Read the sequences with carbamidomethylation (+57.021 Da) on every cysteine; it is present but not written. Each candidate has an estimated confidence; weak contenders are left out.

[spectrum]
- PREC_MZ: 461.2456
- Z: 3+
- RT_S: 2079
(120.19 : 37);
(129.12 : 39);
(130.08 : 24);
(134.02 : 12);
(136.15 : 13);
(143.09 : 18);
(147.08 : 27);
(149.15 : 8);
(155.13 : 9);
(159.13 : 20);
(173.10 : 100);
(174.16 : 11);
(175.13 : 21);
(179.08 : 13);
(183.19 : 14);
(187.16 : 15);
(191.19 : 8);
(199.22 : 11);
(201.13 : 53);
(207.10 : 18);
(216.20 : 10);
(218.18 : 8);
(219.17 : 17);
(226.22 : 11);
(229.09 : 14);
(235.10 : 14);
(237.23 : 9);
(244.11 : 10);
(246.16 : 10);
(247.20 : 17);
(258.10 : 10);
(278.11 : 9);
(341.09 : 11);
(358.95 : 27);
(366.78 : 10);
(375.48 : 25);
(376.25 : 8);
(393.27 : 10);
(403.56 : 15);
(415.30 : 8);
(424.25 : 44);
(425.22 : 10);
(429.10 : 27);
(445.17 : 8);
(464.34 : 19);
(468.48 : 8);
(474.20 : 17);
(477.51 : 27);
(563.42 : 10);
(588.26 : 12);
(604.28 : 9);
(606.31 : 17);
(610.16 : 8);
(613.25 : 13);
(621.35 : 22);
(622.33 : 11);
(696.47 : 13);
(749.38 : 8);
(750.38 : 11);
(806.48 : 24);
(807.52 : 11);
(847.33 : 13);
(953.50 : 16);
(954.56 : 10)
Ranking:
* GEAGLPGAPGFPGVR, tentative, 60%
* EGTKGDPGPAGLPGK with an M+1 precursor, doubtful, 10%
More than one sequence is compatible with the scan.
Annotation under the best match:
175.13	y1+
429.10	y9++
187.16	b2+
258.10	b3+
750.38	b9+
604.28	b14++
159.13	a2+
120.19	immonium F

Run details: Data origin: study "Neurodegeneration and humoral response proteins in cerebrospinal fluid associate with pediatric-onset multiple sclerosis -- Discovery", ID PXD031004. The sample was taken from Homo sapiens. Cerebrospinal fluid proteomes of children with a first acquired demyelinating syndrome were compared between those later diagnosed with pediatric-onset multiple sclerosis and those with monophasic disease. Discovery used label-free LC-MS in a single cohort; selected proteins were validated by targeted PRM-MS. Experimental condition: material: cerebrospinal fluid; time: first demyelinating attack. Peptides were produced with trypsin as the protease. What were the spectra measured on? Orbitrap Fusion. Expect fragment mass errors of up to 0.5 m/z.